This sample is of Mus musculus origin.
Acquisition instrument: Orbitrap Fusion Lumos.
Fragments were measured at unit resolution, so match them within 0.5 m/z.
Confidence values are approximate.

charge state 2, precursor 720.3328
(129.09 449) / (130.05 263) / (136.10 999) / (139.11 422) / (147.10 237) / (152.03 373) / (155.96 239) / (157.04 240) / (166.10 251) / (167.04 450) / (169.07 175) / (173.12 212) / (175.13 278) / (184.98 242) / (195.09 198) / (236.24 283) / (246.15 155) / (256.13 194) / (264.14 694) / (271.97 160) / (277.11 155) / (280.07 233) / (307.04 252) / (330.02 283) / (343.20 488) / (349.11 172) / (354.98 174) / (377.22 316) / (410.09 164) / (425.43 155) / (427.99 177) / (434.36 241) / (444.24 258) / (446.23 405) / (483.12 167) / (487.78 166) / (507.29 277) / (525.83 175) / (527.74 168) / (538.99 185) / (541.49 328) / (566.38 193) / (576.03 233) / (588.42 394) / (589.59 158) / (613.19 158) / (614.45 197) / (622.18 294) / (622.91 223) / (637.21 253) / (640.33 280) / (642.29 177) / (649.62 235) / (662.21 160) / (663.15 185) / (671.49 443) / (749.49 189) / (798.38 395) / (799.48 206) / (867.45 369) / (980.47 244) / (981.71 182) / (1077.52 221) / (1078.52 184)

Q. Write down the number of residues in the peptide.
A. 13 amino acid residues.

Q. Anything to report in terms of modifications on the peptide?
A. Yes; phosphorylation on S1 and phosphorylation on S5.

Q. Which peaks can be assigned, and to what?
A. y1-H2O = 129.09 | y1 = 147.10 | b2-H3PO4 = 167.04 | y2 = 246.15 | b3-H3PO4 = 264.14 | y3 = 343.20 | b4-H3PO4 = 377.22 | y4 = 444.24 | y11++ = 588.42 | b5 = 642.29 | p-H3PO4++ = 671.49 | y8 = 798.38 | y8 isotope = 799.48 | y9-H3PO4 = 867.45 | y10-H3PO4 = 980.47 | y11-H3PO4 = 1077.52

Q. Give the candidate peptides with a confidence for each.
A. S[Phospho]PPLS[Phospho]PVGTTPVK
Probability: 0.95

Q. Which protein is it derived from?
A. Ashwin (Q922M7), residues 189 to 201.

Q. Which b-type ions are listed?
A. b5.